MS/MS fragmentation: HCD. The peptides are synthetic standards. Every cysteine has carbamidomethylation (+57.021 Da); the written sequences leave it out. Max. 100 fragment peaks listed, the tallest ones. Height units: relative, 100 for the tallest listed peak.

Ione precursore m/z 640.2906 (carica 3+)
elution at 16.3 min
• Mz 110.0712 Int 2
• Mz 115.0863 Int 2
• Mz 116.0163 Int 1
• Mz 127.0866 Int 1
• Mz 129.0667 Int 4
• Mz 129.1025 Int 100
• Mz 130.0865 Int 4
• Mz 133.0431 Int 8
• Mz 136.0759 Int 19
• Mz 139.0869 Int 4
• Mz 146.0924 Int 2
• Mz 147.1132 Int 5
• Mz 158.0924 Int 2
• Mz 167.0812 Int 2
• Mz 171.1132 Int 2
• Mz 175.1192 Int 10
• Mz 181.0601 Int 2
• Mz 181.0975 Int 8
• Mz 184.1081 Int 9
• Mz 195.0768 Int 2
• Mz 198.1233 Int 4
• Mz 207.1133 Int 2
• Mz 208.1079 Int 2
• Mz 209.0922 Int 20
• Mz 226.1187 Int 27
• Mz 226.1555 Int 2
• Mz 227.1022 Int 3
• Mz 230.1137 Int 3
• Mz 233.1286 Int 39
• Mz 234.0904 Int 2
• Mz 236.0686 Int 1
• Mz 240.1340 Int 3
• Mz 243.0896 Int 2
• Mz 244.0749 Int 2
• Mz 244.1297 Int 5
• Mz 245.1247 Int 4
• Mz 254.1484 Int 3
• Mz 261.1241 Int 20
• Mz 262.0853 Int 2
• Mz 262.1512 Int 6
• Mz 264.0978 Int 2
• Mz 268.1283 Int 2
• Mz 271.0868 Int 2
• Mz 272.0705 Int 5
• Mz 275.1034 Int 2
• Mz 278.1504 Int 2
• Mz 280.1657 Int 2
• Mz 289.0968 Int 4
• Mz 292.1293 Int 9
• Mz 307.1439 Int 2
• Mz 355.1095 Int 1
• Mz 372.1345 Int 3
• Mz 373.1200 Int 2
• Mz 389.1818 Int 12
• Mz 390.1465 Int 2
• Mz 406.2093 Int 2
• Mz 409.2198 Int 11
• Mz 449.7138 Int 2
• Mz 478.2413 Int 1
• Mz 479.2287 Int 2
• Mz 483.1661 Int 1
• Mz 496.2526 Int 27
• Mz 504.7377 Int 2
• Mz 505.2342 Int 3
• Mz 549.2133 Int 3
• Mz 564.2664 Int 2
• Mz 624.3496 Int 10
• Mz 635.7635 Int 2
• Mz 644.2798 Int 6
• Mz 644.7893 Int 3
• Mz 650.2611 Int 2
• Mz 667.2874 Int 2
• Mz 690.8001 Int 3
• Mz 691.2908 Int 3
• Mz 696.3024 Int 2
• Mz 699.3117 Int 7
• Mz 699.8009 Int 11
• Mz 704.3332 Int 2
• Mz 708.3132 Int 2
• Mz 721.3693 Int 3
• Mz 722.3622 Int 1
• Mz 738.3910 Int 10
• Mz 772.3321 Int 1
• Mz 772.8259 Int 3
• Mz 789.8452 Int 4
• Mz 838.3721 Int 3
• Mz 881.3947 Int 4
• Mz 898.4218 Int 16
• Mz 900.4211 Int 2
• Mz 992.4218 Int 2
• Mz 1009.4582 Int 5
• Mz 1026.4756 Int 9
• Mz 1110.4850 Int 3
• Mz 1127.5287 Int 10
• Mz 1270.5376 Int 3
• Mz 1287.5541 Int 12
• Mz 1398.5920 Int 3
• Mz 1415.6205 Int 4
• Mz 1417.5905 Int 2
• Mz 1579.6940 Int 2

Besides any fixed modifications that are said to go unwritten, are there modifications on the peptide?
None to report.

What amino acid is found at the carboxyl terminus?
Arginine, R.

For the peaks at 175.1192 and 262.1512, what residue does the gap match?
gap=87.0320; residue=serine (S); residue mass=87.0320

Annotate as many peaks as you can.
175.1192 = y1; 262.1512 = y2; 409.2198 = y3; 496.2526 = y4; 624.3496 = y5; 738.3910 = y6; 898.4218 = y7; 449.7138 = y7(2+); 1026.4756 = y8; 1127.5287 = y9; 564.2664 = y9(2+); 1287.5541 = y10; 644.2798 = y10(2+); 1415.6205 = y11; 708.3132 = y11(2+); 789.8452 = y12(2+); 838.3721 = y13(2+); 244.1297 = b2; 158.0924 = y1-NH3; 245.1247 = y2-NH3; 478.2413 = y4-H2O; 479.2287 = y4-NH3; 721.3693 = y6-NH3; 881.3947 = y7-NH3; 1009.4582 = y8-NH3; 504.7377 = y8-H2O(2+); 505.2342 = y8-NH3(2+); 1270.5376 = y10-NH3; 1398.5920 = y11-NH3; 699.3117 = y11-H2O(2+); 699.8009 = y11-NH3(2+); 226.1187 = b2-H2O; 227.1022 = b2-NH3; 226.1555 = int. KP; 230.1137 = int. TQ; 233.1286 = int. PY-CO; 234.0904 = int. CT-CO; 244.0749 = int. CT-H2O; 261.1241 = int. PY; 262.0853 = int. CT; 289.0968 = int. QC; 292.1293 = int. YQ; 372.1345 = int. QCT-H2O; 389.1818 = int. PYQ; 390.1465 = int. QCT; 549.2133 = int. PYQC; 650.2611 = int. PYQCT; 133.0431 = immonium C(cam); 136.0759 = immonium Y

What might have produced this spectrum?
DKPYQCTQCNKSFSR, 0.95

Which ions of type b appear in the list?
b2.

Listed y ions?
y1, y2, y3, y4, y5, y6, y7, y8, y9, y10, y11, y12 and y13.

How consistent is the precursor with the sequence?
Error +2.0 ppm vs. calculated m/z 640.2893.